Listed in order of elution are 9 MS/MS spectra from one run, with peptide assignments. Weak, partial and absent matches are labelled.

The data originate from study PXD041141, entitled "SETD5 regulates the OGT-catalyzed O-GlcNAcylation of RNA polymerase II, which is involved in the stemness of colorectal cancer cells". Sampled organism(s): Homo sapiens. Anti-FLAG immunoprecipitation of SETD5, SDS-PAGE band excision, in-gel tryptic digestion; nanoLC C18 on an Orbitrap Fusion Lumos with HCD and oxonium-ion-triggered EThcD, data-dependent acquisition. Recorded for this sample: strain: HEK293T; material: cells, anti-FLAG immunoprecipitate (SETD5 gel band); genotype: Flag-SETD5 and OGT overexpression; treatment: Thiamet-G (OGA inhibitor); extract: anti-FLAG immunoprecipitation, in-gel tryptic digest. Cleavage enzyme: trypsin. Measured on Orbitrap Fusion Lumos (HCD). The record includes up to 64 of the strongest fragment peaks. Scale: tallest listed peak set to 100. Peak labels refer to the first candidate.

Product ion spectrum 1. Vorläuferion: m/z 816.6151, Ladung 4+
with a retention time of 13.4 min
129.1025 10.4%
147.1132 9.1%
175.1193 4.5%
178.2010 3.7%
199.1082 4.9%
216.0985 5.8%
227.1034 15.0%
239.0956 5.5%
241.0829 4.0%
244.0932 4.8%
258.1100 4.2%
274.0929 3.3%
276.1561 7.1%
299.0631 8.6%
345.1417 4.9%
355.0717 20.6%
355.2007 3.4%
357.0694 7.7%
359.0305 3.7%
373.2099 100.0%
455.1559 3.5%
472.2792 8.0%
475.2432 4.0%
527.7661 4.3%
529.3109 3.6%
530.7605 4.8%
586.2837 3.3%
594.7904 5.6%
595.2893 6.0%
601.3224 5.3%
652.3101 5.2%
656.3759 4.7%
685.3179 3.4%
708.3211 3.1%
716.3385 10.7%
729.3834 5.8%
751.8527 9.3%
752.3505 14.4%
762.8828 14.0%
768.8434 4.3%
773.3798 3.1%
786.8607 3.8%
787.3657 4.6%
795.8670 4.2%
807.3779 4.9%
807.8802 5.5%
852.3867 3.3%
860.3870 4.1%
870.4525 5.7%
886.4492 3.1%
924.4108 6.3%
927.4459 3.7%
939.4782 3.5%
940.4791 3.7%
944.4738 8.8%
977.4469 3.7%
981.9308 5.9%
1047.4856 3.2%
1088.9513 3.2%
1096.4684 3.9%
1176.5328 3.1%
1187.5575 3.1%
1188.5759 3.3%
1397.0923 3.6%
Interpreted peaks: [(147.11, "y1"), (276.16, "y2"), (373.21, "y3"), (472.28, "y4"), (601.32, "y5"), (729.38, "y6"), (944.47, "y8"), (1187.56, "y10"), (708.32, "y12²⁺"), (656.38, "b5"), (530.76, "b8²⁺"), (1188.58, "b9"), (594.79, "b9²⁺"), (652.31, "b10²⁺"), (752.35, "b12²⁺"), (795.87, "b13²⁺"), (860.39, "b14²⁺"), (981.93, "b16²⁺"), (1096.47, "b18²⁺"), (129.10, "y1-H2O"), (355.20, "y3-H2O"), (927.45, "y8-NH3"), (527.77, "y9-H2O²⁺"), (586.28, "b9-NH3²⁺"), (786.86, "b13-H2O²⁺"), (199.11, "int PE-CO"), (216.10, "int QS"), (227.10, "int PE"), (244.09, "int QN[+0.9840]"), (258.11, "int EQ"), (345.14, "int SQE"), (595.29, "b9²⁺+i"), (787.37, "b13-H2O²⁺+i")]
Match: RKELEM[+15.9949]EQQN[+0.9840]EASEENNDQQSQEVPEK - toss-up; or RKELEM[+15.9949]EQQNEASEEN[+0.9840]NDQQSQEVPEK - long shot; or RKELEM[+15.9949]EQQNEASEENNDQQSQEVPEK at M+1 - long shot; or RKELEM[+15.9949]EQQNEASEENN[+0.9840]DQQSQEVPEK - long shot

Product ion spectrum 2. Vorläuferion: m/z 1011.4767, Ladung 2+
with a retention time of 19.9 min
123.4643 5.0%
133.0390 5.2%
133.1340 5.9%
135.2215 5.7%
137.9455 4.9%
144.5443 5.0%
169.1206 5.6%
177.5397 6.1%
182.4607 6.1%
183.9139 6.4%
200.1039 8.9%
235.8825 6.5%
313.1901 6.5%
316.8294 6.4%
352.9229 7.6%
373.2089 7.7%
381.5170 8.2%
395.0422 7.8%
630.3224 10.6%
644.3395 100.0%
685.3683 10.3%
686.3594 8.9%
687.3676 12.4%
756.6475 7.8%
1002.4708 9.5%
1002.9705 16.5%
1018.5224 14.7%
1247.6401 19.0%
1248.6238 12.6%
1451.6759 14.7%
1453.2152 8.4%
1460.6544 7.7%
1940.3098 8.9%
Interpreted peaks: [(644.34, "y5"), (1018.52, "y9"), (1247.64, "y11"), (1451.68, "y13"), (200.10, "b2"), (313.19, "b3"), (1002.47, "parent-H2O²⁺"), (1002.97, "parent-NH3²⁺")]
Match: QALEEGM[+15.9949]TQTSSVPQE[+14.0157]TR - long shot; or QALEEGM[+15.9949]TQTSSVPQETR[+14.0157] - long shot
Localization is not certain.

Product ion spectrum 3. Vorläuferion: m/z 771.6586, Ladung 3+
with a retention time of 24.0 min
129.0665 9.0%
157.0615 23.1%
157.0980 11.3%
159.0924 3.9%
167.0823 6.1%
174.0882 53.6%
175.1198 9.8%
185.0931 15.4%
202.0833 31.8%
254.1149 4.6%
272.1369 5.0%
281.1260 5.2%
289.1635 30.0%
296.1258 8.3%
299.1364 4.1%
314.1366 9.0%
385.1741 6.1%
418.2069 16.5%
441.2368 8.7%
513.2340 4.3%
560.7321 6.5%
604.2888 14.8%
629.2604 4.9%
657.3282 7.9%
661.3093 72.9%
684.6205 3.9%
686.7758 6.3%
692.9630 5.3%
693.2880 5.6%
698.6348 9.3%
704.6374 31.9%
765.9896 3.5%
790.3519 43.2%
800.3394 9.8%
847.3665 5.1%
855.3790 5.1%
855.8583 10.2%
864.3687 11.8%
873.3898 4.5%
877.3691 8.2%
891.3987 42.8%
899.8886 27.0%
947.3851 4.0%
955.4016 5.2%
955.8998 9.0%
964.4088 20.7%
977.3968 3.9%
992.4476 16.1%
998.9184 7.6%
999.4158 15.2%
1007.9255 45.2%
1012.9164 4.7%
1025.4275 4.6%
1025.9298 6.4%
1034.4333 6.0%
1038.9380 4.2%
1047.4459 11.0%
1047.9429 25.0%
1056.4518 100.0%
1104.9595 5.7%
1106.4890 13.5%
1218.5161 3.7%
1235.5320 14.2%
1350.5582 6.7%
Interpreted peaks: [(175.12, "y1"), (289.16, "y2"), (418.21, "y3"), (604.29, "y4"), (661.31, "y5"), (790.35, "y6"), (891.40, "y7"), (992.45, "y8"), (1106.49, "y9"), (1235.53, "y10"), (686.78, "y11²⁺"), (800.34, "y13²⁺"), (864.37, "y14²⁺"), (899.89, "y15²⁺"), (964.41, "y16²⁺"), (1007.93, "y17²⁺"), (1056.45, "y18²⁺"), (704.64, "y18³⁺"), (202.08, "b2"), (299.14, "b3"), (272.14, "y2-NH3"), (873.39, "y7-H2O"), (1218.52, "y10-NH3"), (855.86, "y14-NH3²⁺"), (955.40, "y16-H2O²⁺"), (955.90, "y16-NH3²⁺"), (998.92, "y17-H2O²⁺"), (999.42, "y17-NH3²⁺"), (1047.45, "y18-H2O²⁺"), (1047.94, "y18-NH3²⁺"), (281.13, "b3-H2O"), (174.09, "a2"), (765.99, "parent-NH3³⁺"), (157.10, "int SP-CO"), (167.08, "int SP-H2O"), (185.09, "int SP"), (296.13, "int PSE-H2O"), (314.14, "int PSE"), (385.17, "int PSEA"), (513.23, "int PSEAQ"), (159.09, "imm(W)")]
Match: NSPSEAQNLDENTTEGWENR and a sodium ion in place of a proton (+21.982 Da), position not fixed by the fragments - very likely

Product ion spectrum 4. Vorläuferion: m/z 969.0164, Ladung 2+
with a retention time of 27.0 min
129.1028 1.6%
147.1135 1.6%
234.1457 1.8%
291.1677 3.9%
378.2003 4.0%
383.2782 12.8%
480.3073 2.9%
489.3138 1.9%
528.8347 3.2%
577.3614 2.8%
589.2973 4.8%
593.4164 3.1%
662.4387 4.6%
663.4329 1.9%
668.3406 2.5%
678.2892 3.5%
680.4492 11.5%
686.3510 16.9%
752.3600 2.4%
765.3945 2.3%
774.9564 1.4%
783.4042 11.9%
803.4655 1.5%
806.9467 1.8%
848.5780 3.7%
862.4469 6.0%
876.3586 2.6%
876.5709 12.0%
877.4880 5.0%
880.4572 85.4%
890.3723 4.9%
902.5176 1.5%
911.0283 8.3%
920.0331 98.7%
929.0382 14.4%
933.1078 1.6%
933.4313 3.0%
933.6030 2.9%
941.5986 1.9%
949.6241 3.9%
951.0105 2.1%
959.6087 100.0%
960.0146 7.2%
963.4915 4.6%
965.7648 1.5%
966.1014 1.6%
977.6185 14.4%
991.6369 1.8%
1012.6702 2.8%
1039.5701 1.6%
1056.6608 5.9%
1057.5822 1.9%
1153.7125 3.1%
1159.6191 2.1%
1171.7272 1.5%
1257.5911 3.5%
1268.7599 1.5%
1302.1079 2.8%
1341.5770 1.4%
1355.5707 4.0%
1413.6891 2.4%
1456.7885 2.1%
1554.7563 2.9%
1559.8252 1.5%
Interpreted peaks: [(147.11, "y1"), (234.15, "y2"), (291.17, "y3"), (378.20, "y4"), (589.30, "y6"), (686.35, "y7"), (783.40, "y8"), (880.46, "y9"), (1257.59, "y12"), (1554.76, "y15"), (383.28, "b3"), (593.42, "b5"), (680.45, "b6"), (876.57, "b8"), (1057.58, "b9"), (129.10, "y1-H2O"), (668.34, "y7-H2O"), (765.39, "y8-H2O"), (862.45, "y9-H2O"), (963.49, "y10-H3PO4"), (1159.62, "y12-H3PO4"), (1456.79, "y15-H3PO4"), (806.95, "y16-H3PO4²⁺"), (662.44, "b6-H2O"), (959.61, "b9-H3PO4"), (1039.57, "b9-H2O"), (480.31, "b9-H3PO4²⁺"), (1056.66, "b10-H3PO4"), (528.83, "b10-H3PO4²⁺"), (1153.71, "b11-H3PO4"), (577.36, "b11-H3PO4²⁺"), (774.96, "b15-H3PO4²⁺"), (803.47, "b16-H3PO4²⁺"), (848.58, "a8"), (920.03, "parent-H3PO4²⁺"), (960.01, "parent-H2O²⁺")]
Match: LLRPLSPVT[+79.9663]PPPPNSGSK - near certain

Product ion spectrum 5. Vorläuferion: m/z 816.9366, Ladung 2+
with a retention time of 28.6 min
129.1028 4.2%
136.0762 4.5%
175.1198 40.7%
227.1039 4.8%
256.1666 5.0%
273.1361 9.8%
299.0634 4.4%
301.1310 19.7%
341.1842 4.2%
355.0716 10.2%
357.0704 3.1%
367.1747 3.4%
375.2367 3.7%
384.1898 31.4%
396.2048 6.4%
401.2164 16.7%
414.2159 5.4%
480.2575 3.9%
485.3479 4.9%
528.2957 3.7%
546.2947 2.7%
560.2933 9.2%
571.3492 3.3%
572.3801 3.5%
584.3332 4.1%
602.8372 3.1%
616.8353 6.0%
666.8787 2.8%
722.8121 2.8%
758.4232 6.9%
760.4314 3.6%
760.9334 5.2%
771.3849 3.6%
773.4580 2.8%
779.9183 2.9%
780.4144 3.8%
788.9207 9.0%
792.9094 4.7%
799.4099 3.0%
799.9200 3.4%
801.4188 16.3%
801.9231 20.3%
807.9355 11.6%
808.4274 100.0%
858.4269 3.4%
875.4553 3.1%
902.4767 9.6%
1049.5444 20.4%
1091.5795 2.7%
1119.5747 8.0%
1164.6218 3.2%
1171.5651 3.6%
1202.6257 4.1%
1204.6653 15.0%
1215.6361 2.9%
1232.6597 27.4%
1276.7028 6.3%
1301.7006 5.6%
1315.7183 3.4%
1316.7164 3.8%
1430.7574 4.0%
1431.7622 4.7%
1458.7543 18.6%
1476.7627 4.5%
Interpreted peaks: [(175.12, "y1"), (401.22, "y3"), (758.42, "y6"), (902.48, "y8"), (1049.54, "y9"), (666.88, "y11²⁺"), (301.13, "b2"), (414.22, "b3"), (584.33, "b4"), (875.46, "b7"), (1119.57, "b9"), (560.29, "b9²⁺"), (1232.66, "b10"), (616.84, "b10²⁺"), (1458.75, "b12"), (384.19, "y3-NH3"), (1315.72, "y11-NH3"), (396.20, "b3-H2O"), (858.43, "b7-NH3"), (1215.64, "b10-NH3"), (273.14, "a2"), (1091.58, "a9"), (1204.67, "a10"), (1430.76, "a12"), (807.94, "parent-H2O²⁺"), (808.43, "parent-NH3²⁺"), (227.10, "int PE"), (136.08, "imm(Y)"), (1316.72, "y11-NH3+i"), (1431.76, "a12+i")]
Match: HYIR[+14.0157]FGSPFIPER - very likely

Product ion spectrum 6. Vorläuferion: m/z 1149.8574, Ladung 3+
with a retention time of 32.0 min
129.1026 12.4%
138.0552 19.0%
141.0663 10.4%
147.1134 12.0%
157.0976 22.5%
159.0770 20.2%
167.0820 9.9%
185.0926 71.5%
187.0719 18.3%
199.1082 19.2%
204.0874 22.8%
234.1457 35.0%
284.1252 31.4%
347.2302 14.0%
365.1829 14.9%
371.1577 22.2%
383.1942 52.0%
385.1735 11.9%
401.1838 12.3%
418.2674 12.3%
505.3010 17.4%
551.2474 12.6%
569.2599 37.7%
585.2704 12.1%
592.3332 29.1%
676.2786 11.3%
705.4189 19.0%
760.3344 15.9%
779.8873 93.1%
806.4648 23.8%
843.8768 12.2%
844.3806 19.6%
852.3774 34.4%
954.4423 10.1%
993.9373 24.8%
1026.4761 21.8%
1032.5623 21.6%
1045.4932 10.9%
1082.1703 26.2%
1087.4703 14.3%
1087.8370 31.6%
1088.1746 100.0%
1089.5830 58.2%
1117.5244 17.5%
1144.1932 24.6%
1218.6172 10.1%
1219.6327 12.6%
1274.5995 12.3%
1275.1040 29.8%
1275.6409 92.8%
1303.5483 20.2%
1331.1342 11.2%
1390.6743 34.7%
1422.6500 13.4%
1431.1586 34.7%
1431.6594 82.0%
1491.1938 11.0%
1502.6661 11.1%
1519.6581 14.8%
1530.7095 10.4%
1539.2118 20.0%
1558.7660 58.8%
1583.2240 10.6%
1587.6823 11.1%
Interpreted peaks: [(147.11, "y1"), (234.15, "y2"), (347.23, "y3"), (418.27, "y4"), (505.30, "y5"), (592.33, "y6"), (705.42, "y7"), (806.46, "y8"), (1032.56, "y10"), (1089.58, "y11"), (1218.62, "y12"), (1275.64, "y13"), (1390.67, "y14"), (1558.77, "y16"), (779.89, "y16²⁺"), (1117.52, "y22²⁺"), (1274.60, "y25²⁺"), (1539.21, "y29²⁺"), (1087.84, "y31³⁺"), (187.07, "b2"), (284.13, "b3"), (371.16, "b4"), (569.26, "b6"), (844.38, "b15²⁺"), (993.94, "b18²⁺"), (129.10, "y1-H2O"), (1431.16, "y27-H2O²⁺"), (1431.66, "y27-NH3²⁺"), (1530.71, "y29-NH3²⁺"), (551.25, "b6-H2O"), (159.08, "a2"), (1144.19, "parent-NH3³⁺"), (157.10, "int PS-CO"), (167.08, "int PS-H2O"), (185.09, "int PS"), (199.11, "int PT"), (383.19, "int PSPT"), (385.17, "int GPET"), (401.18, "int PTW[+15.9949]"), (585.27, "int PSPTW[+15.9949]"), (1088.17, "y31³⁺+i"), (1275.10, "y25²⁺+i")]
Match: GEPSPTW[+15.9949]ESNITEKDSDPADGEGPETLSSALSK - likely

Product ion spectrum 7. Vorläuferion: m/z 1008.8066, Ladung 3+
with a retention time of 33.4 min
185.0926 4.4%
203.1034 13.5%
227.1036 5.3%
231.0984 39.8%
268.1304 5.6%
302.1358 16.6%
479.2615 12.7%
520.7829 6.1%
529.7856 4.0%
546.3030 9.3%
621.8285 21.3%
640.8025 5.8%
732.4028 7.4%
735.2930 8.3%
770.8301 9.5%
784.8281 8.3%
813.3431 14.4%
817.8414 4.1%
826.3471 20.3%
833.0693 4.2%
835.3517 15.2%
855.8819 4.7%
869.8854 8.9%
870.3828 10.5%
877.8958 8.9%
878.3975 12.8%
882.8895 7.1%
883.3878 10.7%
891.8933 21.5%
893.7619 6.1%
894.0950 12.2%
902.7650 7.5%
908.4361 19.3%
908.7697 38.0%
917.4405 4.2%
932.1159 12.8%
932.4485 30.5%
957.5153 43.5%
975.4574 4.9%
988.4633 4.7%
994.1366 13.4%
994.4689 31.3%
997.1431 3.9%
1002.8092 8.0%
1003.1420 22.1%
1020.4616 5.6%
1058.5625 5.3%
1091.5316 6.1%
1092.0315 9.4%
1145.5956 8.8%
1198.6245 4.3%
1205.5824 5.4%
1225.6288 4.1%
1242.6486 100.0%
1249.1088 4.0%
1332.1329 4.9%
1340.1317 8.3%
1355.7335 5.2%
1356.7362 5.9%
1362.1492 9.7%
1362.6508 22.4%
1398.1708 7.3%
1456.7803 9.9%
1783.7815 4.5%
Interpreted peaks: [(546.30, "y5"), (732.40, "y7"), (957.52, "y9"), (479.26, "y9²⁺"), (1058.56, "y10"), (529.79, "y10²⁺"), (1145.60, "y11"), (1242.65, "y12"), (621.83, "y12²⁺"), (1355.73, "y13"), (1456.78, "y14"), (1205.58, "y23²⁺"), (1249.11, "y24²⁺"), (1362.15, "y26²⁺"), (908.44, "y26³⁺"), (932.12, "y27³⁺"), (231.10, "b2"), (302.14, "b3"), (520.78, "y10-H2O²⁺"), (1225.63, "y12-NH3"), (203.10, "a2"), (1002.81, "parent-H2O³⁺"), (1003.14, "parent-NH3³⁺"), (185.09, "int PS"), (227.10, "int PE"), (908.77, "y26³⁺+i"), (932.45, "y27³⁺+i"), (1356.74, "y13+i"), (1362.65, "y26²⁺+i")]
Match: TEAPESEVSNSVSNVTIPSTPQSVGVNTR with a calcium ion in place of two protons (+37.947 Da) (unlocalised) - toss-up

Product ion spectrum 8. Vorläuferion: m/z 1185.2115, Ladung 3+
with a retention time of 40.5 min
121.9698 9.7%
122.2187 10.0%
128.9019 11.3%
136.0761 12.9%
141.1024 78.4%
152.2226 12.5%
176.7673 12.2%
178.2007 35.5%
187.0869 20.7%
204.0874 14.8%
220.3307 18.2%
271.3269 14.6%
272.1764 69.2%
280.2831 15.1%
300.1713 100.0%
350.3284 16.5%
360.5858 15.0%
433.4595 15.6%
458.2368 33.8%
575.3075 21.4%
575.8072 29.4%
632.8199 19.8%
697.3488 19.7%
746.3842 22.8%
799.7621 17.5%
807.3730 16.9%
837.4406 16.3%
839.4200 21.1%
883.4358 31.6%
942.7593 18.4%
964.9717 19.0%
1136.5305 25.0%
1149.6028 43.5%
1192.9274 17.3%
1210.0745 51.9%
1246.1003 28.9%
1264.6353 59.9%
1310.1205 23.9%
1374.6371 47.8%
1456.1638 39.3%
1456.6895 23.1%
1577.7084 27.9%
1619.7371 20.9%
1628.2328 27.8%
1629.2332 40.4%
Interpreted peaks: [(458.24, "y4"), (1149.60, "y10"), (575.31, "y10²⁺"), (1264.64, "y11"), (632.82, "y11²⁺"), (746.38, "y13²⁺"), (839.42, "y15²⁺"), (300.17, "b2"), (807.37, "b6"), (272.18, "a2"), (136.08, "imm(Y)"), (575.81, "y10²⁺+i")]
Match: LWTDQYEEAFTNQYSADVQN[+0.9840]ALEQHLHSSK - toss-up

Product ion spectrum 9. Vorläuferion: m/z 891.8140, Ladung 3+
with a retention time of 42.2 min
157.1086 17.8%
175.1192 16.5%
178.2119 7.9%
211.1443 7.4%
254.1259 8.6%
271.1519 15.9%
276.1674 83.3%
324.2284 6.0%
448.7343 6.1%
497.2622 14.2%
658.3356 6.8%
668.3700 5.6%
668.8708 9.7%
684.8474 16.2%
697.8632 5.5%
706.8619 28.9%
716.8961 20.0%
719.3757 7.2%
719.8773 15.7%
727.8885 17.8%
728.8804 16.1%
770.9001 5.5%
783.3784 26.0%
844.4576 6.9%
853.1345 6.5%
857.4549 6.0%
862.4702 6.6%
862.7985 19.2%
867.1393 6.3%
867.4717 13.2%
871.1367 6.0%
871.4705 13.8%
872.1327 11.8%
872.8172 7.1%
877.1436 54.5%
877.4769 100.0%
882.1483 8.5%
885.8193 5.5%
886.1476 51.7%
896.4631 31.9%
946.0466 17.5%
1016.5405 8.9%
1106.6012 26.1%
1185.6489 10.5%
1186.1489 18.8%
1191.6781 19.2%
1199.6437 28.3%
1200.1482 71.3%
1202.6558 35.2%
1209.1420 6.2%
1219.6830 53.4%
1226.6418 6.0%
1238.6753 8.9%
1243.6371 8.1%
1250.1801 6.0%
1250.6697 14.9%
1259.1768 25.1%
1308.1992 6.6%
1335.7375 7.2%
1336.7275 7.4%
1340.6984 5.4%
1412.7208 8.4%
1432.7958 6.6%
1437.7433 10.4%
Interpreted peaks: no assignments
Match: unidentified